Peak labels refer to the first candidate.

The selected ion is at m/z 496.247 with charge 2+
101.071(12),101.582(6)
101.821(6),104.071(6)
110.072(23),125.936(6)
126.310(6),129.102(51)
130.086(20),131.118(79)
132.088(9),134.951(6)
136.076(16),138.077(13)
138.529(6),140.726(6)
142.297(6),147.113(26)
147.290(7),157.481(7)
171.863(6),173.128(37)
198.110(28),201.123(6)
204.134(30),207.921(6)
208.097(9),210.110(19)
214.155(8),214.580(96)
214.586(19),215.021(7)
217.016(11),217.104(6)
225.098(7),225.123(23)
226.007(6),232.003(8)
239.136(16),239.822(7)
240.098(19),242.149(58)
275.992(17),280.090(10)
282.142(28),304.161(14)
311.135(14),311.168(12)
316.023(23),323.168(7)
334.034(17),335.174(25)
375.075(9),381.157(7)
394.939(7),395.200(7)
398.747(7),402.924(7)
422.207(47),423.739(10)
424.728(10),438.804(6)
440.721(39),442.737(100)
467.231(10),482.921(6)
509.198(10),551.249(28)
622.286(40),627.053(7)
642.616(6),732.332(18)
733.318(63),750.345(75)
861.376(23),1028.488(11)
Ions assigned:
147.113 → y1
204.134 → y2
335.174 → y3
422.207 → y4
551.249 → y5
622.286 → y6
750.345 → y7
242.149 → b2
129.102 → y1-H2O
130.086 → y1-NH3
732.332 → y7-H2O
733.318 → y7-NH3
861.376 → y8-NH3
225.123 → b2-NH3
214.155 → a2
101.071 → Q immonium
ID: IQQAESMGK, probability 99%
Modified residues: none
Monoisotopic mass: 990.4804 Da
Cleavages seen: 7 of 8
Protein: Small ribosomal subunit protein bS1B (rps1b, P74142)
Protein positions: 182-190
Taxon: Synechocystis sp.

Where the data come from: The origin of the sample is Synechocystis sp. PCC 6803. Experimental condition: strain: PCC 6803 wild type; material: cells; genotype: wild type carrying rhamnose-inducible FLAG-tagged protein plasmid; medium: CD medium, high-density cultivation; time: 24 h after rhamnose induction; extract: anti-FLAG co-immunoprecipitation eluate. Enzyme: trypsin. The instrument in this experiment was Q Exactive HF. Fragment peaks have been charge-reduced to 1+ wherever their charge could be determined.